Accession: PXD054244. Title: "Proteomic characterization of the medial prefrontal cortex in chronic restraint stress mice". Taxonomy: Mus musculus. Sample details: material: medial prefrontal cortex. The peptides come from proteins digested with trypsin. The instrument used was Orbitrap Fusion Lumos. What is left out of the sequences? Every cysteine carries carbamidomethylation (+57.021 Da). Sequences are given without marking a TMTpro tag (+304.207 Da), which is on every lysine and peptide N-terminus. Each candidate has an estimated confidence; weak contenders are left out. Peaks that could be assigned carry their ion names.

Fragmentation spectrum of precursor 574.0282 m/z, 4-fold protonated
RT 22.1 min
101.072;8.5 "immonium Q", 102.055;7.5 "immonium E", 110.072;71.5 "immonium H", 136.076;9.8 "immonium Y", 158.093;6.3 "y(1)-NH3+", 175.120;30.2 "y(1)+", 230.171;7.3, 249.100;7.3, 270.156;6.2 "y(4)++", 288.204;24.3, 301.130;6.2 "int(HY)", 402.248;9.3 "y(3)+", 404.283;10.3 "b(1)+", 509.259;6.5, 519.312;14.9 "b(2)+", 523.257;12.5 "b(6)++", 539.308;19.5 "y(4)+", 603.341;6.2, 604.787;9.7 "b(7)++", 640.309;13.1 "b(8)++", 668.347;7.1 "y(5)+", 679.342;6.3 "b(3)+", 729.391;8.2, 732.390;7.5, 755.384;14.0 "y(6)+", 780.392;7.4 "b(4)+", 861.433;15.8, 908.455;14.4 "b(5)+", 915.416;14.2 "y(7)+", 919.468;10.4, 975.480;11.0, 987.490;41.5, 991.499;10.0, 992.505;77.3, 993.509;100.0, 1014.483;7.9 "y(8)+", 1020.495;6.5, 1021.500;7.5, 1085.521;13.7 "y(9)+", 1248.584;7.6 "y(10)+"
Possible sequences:
1. VDCTQHYAVCSEHQVR | 99%
Formula: C89[13C]7H150N28[15N]2O31S2
Theoretical neutral mass: 2292.0700 Da
Mass error: +6.0 ppm
Share of listed intensity explained: 49%
Cleavages seen: 14 of 15
Protein: Thioredoxin domain-containing protein 5 (Txndc5, Q91W90)
Measured neutral mass: 2292.084 Da
Order not shown by the fragments: Q14-V15